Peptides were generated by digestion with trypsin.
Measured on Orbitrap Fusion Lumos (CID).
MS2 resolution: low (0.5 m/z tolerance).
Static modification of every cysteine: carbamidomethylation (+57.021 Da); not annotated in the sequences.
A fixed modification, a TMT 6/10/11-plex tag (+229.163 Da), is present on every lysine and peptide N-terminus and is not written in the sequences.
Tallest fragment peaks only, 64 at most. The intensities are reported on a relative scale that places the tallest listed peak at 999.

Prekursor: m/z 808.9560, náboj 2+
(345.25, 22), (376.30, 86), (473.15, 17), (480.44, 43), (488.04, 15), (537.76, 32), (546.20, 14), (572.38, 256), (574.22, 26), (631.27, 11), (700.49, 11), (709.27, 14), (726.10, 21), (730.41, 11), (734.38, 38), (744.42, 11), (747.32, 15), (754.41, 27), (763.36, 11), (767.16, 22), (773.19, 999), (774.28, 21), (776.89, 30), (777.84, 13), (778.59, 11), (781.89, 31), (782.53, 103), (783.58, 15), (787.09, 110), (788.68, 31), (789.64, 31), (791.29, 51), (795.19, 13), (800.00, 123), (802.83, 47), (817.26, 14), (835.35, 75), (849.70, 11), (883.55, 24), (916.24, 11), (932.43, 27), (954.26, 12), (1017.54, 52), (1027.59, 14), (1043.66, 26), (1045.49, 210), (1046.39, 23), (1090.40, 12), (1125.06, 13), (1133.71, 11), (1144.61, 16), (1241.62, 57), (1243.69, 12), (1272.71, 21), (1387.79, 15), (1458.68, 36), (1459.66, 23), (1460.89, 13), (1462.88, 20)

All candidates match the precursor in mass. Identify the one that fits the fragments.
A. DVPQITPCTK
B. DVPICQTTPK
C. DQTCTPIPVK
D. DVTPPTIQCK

C
For the b and y ions, the match counts are 8 for A, 8 for B, 15 for C and 6 for D.

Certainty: confident, 99%
Marked peaks:
ion	m/z
b1	345.25
y1	376.30
y3	572.38
b3	574.22
b4	734.38
y5	782.53
y5+i	783.58
precursor-18^2	800.00
b5	835.35
y6	883.55
b6	932.43
a7	1017.54
y7	1043.66
b7	1045.49
b7+i	1046.39
b9	1241.62
y9	1272.71